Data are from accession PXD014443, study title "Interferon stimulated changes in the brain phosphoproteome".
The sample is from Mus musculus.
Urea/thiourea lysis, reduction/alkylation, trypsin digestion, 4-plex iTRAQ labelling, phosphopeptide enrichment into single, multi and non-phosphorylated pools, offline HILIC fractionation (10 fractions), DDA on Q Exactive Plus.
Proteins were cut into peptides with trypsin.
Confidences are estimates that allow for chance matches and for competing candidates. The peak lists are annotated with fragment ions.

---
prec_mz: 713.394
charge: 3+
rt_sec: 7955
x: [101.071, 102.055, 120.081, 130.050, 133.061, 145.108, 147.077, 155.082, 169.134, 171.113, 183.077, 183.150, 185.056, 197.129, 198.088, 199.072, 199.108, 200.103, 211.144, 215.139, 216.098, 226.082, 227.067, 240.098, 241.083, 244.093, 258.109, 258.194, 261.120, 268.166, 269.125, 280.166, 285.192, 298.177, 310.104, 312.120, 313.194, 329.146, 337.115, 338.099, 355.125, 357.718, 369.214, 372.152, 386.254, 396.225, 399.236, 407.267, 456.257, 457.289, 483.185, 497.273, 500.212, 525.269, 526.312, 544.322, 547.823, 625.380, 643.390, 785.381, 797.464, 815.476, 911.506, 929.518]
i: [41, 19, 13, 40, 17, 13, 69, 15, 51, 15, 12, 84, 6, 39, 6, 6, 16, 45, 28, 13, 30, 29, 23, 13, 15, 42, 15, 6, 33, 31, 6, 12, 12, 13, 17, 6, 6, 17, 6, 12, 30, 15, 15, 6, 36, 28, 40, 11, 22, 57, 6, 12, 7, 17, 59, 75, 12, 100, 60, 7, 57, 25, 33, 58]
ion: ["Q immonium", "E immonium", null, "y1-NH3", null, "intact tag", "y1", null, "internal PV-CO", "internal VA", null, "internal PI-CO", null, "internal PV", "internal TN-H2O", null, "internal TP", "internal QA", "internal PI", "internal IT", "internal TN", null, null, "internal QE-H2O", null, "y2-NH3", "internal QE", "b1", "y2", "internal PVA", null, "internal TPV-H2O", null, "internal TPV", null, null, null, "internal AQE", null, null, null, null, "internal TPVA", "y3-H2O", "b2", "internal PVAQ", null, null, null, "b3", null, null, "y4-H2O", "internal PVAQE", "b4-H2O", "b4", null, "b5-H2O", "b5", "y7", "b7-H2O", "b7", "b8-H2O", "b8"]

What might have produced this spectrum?
(+144.10)-IQASVATNPIITPVAQENQ [secure]

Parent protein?
Apolipoprotein E (Apoe, P08226), residues 293 to 311.

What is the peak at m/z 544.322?
The ion b4 accounts for m/z 544.322: the first 4 residues (IQAS), charge 1+.